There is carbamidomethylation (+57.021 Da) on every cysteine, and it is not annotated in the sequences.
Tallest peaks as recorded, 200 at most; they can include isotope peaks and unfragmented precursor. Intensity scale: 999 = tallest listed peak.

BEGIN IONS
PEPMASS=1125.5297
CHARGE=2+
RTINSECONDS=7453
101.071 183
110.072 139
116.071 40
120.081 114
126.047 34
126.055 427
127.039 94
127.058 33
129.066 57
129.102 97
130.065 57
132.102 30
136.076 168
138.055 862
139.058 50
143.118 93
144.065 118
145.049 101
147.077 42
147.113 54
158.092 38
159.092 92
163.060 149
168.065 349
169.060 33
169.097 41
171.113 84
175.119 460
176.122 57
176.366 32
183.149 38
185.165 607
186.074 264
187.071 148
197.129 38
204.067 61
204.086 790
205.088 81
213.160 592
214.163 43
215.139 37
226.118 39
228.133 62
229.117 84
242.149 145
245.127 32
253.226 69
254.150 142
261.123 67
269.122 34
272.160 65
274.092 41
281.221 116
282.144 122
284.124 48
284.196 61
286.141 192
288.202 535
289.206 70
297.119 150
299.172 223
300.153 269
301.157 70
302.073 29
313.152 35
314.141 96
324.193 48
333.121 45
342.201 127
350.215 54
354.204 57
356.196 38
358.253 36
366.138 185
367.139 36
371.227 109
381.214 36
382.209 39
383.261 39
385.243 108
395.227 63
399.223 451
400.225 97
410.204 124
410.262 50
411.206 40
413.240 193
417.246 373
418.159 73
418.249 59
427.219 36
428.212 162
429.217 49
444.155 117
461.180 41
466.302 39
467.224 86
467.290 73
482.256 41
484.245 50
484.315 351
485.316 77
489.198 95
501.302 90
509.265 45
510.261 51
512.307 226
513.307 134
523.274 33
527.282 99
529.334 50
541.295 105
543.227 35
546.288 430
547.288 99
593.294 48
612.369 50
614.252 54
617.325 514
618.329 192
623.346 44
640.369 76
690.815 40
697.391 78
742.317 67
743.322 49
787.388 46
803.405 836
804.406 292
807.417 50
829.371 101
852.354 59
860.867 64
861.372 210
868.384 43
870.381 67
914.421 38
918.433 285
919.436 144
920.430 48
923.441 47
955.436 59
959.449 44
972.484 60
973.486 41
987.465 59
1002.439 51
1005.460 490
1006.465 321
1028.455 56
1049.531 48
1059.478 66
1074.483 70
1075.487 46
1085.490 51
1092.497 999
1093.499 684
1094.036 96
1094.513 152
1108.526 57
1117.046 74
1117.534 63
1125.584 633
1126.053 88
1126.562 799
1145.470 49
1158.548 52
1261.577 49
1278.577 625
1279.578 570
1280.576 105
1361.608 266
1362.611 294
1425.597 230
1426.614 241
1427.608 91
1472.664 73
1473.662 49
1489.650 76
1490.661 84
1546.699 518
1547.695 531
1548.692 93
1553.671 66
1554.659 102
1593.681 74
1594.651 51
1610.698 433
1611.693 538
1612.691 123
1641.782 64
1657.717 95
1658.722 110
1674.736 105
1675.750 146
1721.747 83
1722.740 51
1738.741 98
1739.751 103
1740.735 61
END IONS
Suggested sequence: LVEGLQGQM(ox)WSSDWAEELR (0.99)
Molecular formula: C98H148N26O33S | Theoretical neutral mass: 2249.0423 Da | Precursor error: +1.1 ppm | Share of listed intensity explained: 58% | Backbone bonds with an ion: 17 of 18 | Protein match: 2-hydroxyacyl-CoA lyase 2 (Ilvbl, Q8BU33) | Species: Mus musculus | Order not fixed by the main ion series: L1-V2
What each peak is:
y1+	175.119
y2+	288.202
y3+	417.246
y4+	546.288
y5+	617.325
y6+	803.405
y7+	918.433
y8+	1005.460
y9+	1092.497
y10+	1278.577
y11+	1425.597
y12+	1553.671
y13+	1610.698
y14+	1738.741
b2+	213.160
b3+	342.201
b4+	399.223
b5+	512.307
b6+	640.369
b7+	697.391
b9+	972.484
b10+	1158.548
y1-NH3+	158.092
y9-H2O+	1074.483
y11-CH4SO+	1361.608
y13-CH4SO+	1546.699
y14-H2O++	860.867
y14-NH3++	861.372
b3-H2O+	324.193
b4-H2O+	381.214
b6-NH3+	623.346
a2+	185.165
a4+	371.227
a5+	484.315
a6+	612.369
internal GL-CO	143.118
internal EG-H2O	169.060
internal GL	171.113
internal EG	187.071
internal VE	229.117
internal LQ	242.149
internal EGL-H2O	282.144
internal VEG	286.141
internal GLQ	299.172
internal EGL	300.153
internal GQM(ox)	333.121
internal EGLQ	428.212
internal QGQM(ox)	461.180
imm Q	101.071
imm W	159.092
y1+ iso1	176.122
b2+ iso1	214.163
y2+ iso1	289.206
internal EGL iso1	301.157
b4+ iso1	400.225
y3+ iso1	418.249
internal EGLQ iso1	429.217
a5+ iso1	485.316
b5+ iso1	513.307
y4+ iso1	547.288
y5+ iso1	618.329
y6+ iso1	804.406
y7+ iso1	919.436
b9+ iso1	973.486
y8+ iso1	1006.465
y9-H2O+ iso1	1075.487
y9+ iso1	1093.499
y10+ iso1	1279.578
y10+ iso2	1280.576
y11-CH4SO+ iso1	1362.611
y13-CH4SO+ iso1	1547.695
y13-CH4SO+ iso2	1548.692
y13+ iso1	1611.693
y13+ iso2	1612.691
y14+ iso1	1739.751

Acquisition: Origin (species): Mus musculus. Label-free quantitative proteomics of integral membrane fractions from brain and other organs of adult wild-type mice, used to compare the abundance of calcium transport systems (PMCA, NCX, SERCA) across tissues. There is one run per tissue. Sample details: genotype: wild type; material: intestine; extract: integral membrane fraction (carbonate-extracted); time: adult. Protein digestion was performed with trypsin.